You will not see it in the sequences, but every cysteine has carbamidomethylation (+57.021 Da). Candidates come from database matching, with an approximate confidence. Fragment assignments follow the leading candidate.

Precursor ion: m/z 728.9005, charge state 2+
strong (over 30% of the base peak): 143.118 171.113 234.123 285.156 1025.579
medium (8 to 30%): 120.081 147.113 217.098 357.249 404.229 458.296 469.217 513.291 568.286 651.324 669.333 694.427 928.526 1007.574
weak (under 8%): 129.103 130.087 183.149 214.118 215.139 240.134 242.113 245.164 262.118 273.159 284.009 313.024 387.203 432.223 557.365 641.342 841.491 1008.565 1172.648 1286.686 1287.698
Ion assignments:
- y1 +K, 147.113
- y3 +PL, 357.249
- y4 +T, 458.296
- y5 +V, 557.365
- y6 +H, 694.427
- y7 +F, 841.491
- y8 +S, 928.526
- y9 +P, 1025.579
- y9^2, 513.291
- y10 +F, 1172.648
- y11 +N, 1286.686
- b2 +AV, 171.113
- b3 +N, 285.156
- b4 +F, 432.223
- y1-18, 129.103
- y1-17, 130.087
- y9-18, 1007.574
- a2, 143.118
- a4, 404.229
- int. VN, 214.118
- int. NF-28, 234.123
- int. NF, 262.118
- int. PSFH, 469.217
- int. PSFHV, 568.286
- int. PSFHVT, 669.333
- imm(F), 120.081
- y11+i, 1287.698
Proposed peptide: AVNFPSFHVTPLK 99%
Mods: none; Elemental formula: C70H105N17O17; Theoretical neutral mass: 1455.7874 Da; Explained intensity: 86%; Cleavages seen: 10 of 12; From protein: Transcription factor E2F8 (E2F8, A0AVK6); Organism: Homo sapiens; Order not fixed by the main ion series: A1-V2, P11-L12

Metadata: The biological material was derived from Homo sapiens. Fragmentation by HCD.